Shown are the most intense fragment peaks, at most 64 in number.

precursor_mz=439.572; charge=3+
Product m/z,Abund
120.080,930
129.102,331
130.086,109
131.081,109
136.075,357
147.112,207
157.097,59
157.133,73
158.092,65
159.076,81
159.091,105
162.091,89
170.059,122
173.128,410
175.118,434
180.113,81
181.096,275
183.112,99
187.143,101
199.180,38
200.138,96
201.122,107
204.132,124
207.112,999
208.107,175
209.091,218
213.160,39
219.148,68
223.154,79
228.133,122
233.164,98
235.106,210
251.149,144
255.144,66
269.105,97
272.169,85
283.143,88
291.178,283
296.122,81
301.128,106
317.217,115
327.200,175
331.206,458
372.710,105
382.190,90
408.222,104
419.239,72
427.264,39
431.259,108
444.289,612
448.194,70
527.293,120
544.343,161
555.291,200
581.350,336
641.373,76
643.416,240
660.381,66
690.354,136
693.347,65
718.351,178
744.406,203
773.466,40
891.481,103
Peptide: QPSLFYHLGVR - 99%
Formula: C62H93N17O15
Calculated monoisotopic mass: 1315.7037 Da
Explained intensity: 56%
Cleavages seen: 6 of 10
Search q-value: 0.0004
Order taken from the database: Q1-L4, G9-V10
Matched peaks:
m/z 120.080: imm. F
m/z 129.102: GV-CO internal
m/z 136.075: imm. Y
m/z 157.097: GV internal
m/z 158.092: y1-NH3
m/z 173.128: SL-CO internal
m/z 175.118: y1
m/z 183.112: SL-H2O internal
m/z 201.122: SL internal
m/z 208.107: b2-H2O
m/z 209.091: b2-NH3
m/z 223.154: HL-CO internal
m/z 251.149: HL internal
m/z 291.178: y5^2
m/z 296.122: b3-NH3
m/z 301.128: YH internal
m/z 331.206: y3
m/z 372.710: y6^2
m/z 408.222: b4-H2O
m/z 427.264: y4-NH3
m/z 444.289: y4
m/z 448.194: FYH internal
m/z 555.291: b5-H2O
m/z 581.350: y5
m/z 718.351: b6-H2O
m/z 744.406: y6
m/z 891.481: y7

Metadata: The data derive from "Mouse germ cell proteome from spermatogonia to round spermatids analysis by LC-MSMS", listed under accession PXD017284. This one is from Mus musculus. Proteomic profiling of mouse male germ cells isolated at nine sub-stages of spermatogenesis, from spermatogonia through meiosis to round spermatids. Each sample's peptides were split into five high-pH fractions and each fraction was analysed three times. The sample: material: male germ cells; fraction: fraction 5. Digestion enzyme: trypsin. Instrument used: Q Exactive HF. Fragmentation used: HCD.